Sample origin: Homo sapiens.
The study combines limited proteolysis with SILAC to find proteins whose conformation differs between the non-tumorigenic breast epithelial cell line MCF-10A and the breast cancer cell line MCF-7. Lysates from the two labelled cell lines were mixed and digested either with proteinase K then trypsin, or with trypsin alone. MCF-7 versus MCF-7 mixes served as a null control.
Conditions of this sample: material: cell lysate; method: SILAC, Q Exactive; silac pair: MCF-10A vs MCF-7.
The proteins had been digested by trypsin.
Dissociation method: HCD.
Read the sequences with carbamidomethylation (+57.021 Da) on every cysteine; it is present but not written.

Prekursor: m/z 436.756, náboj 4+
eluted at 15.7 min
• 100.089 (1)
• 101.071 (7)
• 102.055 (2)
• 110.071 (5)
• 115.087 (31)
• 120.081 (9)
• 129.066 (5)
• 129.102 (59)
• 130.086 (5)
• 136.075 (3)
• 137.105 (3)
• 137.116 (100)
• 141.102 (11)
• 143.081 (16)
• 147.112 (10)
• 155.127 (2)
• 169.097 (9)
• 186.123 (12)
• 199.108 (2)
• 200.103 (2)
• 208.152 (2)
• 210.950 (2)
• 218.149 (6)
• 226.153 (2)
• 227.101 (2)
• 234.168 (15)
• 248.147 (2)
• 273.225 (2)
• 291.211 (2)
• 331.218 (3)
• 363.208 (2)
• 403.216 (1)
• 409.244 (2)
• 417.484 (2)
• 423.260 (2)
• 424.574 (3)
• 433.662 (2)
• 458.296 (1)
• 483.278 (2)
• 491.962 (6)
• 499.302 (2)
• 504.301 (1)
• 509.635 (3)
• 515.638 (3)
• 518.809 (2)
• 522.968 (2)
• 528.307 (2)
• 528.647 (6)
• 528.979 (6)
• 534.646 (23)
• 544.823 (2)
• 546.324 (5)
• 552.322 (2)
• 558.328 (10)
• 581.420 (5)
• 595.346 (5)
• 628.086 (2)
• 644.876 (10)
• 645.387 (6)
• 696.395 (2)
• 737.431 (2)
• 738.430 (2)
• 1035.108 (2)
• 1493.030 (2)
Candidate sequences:
1. AAGAGKVTKSAQKAQ[+0.9840]KAK | 95%
Bond coverage: 10 of 17
Precursor neutral mass: 1742.995 Da
Residues whose order the peaks leave open: G5-K6, K9-K13, A14-K16
Fragment annotation: 129.10 y1-H2O, 115.09 a2, 534.65 y16^3+, 143.08 b2, 644.88 y12^2+, 147.11 y1, 558.33 y17^3+, 101.07 Q immonium, 218.15 y2, 491.96 y14^3+, 130.09 y1-NH3, 546.32 y5, 595.35 y11^2+, 515.64 y15^3+, 200.10 b3, 544.82 y10^2+, 737.43 y14^2+